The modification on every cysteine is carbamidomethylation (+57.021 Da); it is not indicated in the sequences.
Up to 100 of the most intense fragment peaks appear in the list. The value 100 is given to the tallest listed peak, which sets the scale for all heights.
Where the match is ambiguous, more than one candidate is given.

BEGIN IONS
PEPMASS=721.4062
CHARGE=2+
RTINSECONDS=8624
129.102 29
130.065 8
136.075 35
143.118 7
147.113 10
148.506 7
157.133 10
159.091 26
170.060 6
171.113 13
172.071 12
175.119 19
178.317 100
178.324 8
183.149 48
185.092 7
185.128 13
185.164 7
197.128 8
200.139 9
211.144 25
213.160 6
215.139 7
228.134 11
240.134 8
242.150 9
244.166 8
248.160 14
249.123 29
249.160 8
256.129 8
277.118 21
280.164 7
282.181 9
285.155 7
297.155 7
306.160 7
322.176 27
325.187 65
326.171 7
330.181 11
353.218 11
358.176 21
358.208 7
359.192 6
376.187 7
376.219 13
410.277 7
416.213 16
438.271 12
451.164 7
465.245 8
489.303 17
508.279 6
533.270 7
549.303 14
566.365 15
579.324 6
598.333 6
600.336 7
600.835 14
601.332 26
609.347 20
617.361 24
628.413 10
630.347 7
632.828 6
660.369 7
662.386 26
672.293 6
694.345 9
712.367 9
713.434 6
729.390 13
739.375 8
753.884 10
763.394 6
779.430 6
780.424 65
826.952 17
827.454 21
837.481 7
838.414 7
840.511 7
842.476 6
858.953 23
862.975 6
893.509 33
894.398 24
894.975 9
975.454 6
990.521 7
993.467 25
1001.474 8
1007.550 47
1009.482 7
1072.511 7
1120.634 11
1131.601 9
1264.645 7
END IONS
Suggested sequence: [-17.0265]-QLPINLYQIQTK (50%); or [-17.0265]-QLPLNLYQIQTK (50%)
Leucine and isoleucine cannot be told apart here.
Observed mass: 1440.798 Da
Ion assignments for the leading candidate: y1 at 147.113, y2 at 248.160, y3 at 376.219, y4 at 489.303, y5 at 617.361, y6 at 780.424, y7 at 893.509, y8 at 1007.550, y9 at 1120.634, y10^2 at 609.347, b3 at 322.176, b5 at 549.303, b6 at 662.386, y1-H2O at 129.102, y3-H2O at 358.208, y3-NH3 at 359.192, y5-NH3 at 600.336, y6-NH3 at 763.394, y8-NH3 at 990.521, y10-NH3^2 at 600.835, a2 at 197.128, int. PIN at 325.187, int. LPIN at 438.271, int. YQIQ at 533.270, int. PINLY at 601.332, int. PINLYQ at 729.390, immonium Y at 136.075

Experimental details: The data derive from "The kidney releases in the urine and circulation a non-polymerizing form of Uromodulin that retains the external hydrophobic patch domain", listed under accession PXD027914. Experimental condition: organism: Homo sapiens; method: Orbitrap Fusion Lumos, trypsin digest, EThcD. Proteolysis: trypsin. The data were collected using HCD fragmentation.